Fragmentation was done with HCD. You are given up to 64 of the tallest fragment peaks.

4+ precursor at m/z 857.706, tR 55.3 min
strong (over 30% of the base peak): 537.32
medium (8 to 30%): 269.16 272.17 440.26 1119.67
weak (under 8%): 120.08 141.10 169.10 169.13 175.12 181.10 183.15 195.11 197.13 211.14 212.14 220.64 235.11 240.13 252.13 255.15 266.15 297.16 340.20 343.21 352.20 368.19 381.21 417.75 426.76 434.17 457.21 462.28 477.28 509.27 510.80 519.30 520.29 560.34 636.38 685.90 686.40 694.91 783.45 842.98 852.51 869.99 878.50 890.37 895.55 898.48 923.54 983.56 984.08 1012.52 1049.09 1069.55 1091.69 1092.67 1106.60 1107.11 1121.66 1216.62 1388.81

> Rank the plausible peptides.
#1 RKPAAGLSAAPVPTAPAAGAPLMDFGNDFVPPAPR (0.99)

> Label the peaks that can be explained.
120.08: Imm-F, 141.10: internal PA-CO, 169.10: internal PA, 169.13: internal PV-CO, 175.12: y1, 183.15: internal PL-CO, 195.11: internal PP, 197.13: internal PV, 211.14: internal PL, 220.64: y4^2, 240.13: internal PAA, 255.15: y2-NH3, 266.15: internal PPA, 269.16: y5^2, 272.17: y2, 297.16: internal PAAG, 343.21: y3, 368.19: internal PAAGA, 417.75: b9-H2O^2, 426.76: b9^2, 434.17: internal DFGN, 440.26: y4, 457.21: internal PLMD, 462.28: b10^2, 509.27: internal PTAPAA, 510.80: b11^2, 520.29: y5-NH3, 537.32: y5, 560.34: b12^2, 636.38: y6, 685.90: b15-H2O^2, 686.40: b15-H2O^2 13C, 694.91: b15^2, 783.45: y7, 842.98: b19^2, 852.51: b9, 869.99: b20-NH3^2, 878.50: b20^2, 895.55: a10, 898.48: y8, 923.54: b10, 983.56: b22^2, 1012.52: y9, 1049.09: b23^2, 1069.55: y10, 1106.60: b24^2, 1107.11: b24^2 13C, 1119.67: b12, 1216.62: y11, 1388.81: b15

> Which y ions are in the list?
y1, y2, y3, y4, y5, y6, y7, y8, y9, y10 and y11.